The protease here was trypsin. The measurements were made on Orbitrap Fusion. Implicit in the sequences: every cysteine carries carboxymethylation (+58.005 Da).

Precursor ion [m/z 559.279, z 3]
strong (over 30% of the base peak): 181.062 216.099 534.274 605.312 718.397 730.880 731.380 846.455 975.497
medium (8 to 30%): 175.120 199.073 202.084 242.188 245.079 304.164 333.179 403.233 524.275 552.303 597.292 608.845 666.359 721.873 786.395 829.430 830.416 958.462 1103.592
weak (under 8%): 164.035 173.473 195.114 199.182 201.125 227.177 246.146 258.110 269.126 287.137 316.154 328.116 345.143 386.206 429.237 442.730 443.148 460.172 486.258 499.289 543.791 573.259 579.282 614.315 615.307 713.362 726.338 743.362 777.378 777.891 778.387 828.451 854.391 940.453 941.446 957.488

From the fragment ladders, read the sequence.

Charge 3+ and m/z 559.279 put the neutral mass of the precursor at 1674.815 Da.

y ions read from the C-terminal end; the starting point is water plus a proton (19.018):
y1 175.120: +156.102 = R
y2 304.164: +129.044 = E
y3 403.233: +99.069 = V
y4 534.274: +131.041 = M
y5 605.312: +71.038 = A
y6 718.397: +113.085 = L/I
y7 846.455: +128.058 = Q
y8 975.497: +129.042 = E
y9 1103.592: +128.095 = K
Beyond the last y ion, up to the whole peptide (MH+): 572.23 = an unassigned stretch

b ladder (N-terminus first), start = proton (1.007):
b2 216.099: +215.092 = maybe N + T, or Q + S; order not shown
b3 345.143: +129.044 = E
b4 460.172: +115.029 = D
b5 573.259: +113.087 = L/I
b ion 958.462: +385.203 = an unassigned stretch

Reading, N- to C-terminus: [gap 215.092]EDLKEQLAMVER (unresolved stretches are given as masses). L is written for L/I.

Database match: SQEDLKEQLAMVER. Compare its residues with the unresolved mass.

Gap 215.092 -> SQ (215.091)
Whole peptide: calculated 1674.825 Da, measured 1674.815.

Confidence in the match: 99%
What each peak is:
- 605.312: y5
- 975.497: y8
- 534.274: y4
- 216.099: b2
- 846.455: y7
- 718.397: y6
- 731.380: y12++ isotope
- 730.880: y12++
- 403.233: y3
- 552.303: y9++
- 721.873: y12-H2O++
- 608.845: y10++
- 175.120: y1
- 786.395: y13-NH3++
- 958.462: b8
- 666.359: y11++
- 1103.592: y9
- 304.164: y2
- 242.188: int(LK)
- 245.079: int(ED)
- 829.430: y7-NH3
- 199.073: b2-NH3
- 957.488: y8-H2O
- 486.258: int(EDLK)
- 345.143: b3
- 386.206: y3-NH3
- 573.259: b5
- 499.289: int(LKEQ)
- 287.137: y2-NH3
- 258.110: int(QE)
- 460.172: b4
- 543.791: y9-NH3++
- 328.116: b3-NH3
- 940.453: b8-H2O
- 828.451: y7-H2O
- 443.148: b4-NH3